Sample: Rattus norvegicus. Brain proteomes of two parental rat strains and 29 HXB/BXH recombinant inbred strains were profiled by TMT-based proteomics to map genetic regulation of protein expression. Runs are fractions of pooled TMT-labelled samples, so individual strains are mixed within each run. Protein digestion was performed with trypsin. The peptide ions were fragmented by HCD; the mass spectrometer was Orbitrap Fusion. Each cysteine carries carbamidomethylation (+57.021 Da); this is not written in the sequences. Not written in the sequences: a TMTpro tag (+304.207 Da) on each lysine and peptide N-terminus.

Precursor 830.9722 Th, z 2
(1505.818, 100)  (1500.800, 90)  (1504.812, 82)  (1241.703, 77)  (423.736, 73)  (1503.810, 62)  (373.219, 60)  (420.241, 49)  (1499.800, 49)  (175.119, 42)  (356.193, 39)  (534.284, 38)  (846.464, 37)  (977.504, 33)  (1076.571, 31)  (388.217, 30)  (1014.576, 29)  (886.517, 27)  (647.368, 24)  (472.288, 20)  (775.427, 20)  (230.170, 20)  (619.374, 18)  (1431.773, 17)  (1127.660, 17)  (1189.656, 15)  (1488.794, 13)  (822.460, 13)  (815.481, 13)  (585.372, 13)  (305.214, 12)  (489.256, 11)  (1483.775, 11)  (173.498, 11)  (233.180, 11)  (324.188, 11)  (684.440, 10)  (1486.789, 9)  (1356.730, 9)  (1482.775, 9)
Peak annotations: 175.119 [y1], 305.214 [tag ion], 356.193 [y3-NH3], 373.219 [y3], 420.241 [b1], 472.288 [y4], 534.284 [b2], 585.372 [y5], 619.374 [a3], 647.368 [b3], 684.440 [y6], 775.427 [b4], 815.481 [y7], 822.460 [parent-NH3²⁺], 846.464 [b5], 886.517 [y8], 977.504 [b6], 1014.576 [y9], 1076.571 [b7], 1127.660 [y10], 1189.656 [b8], 1241.703 [y11]
Proposed peptides:
#1 DNIQAMVIVPTR, probability 99%
Molecular formula: C66[13C]7H126N18[15N]2O21S | Calculated mass: 1659.9303 Da | Precursor error: -0.3 ppm | Share of listed intensity explained: 51% | Protein match: Probable ATP-dependent RNA helicase DDX6 (Ddx6, D3ZD73) | Observed mass: 1659.930 Da | Residues whose order the peaks leave open: P10-T11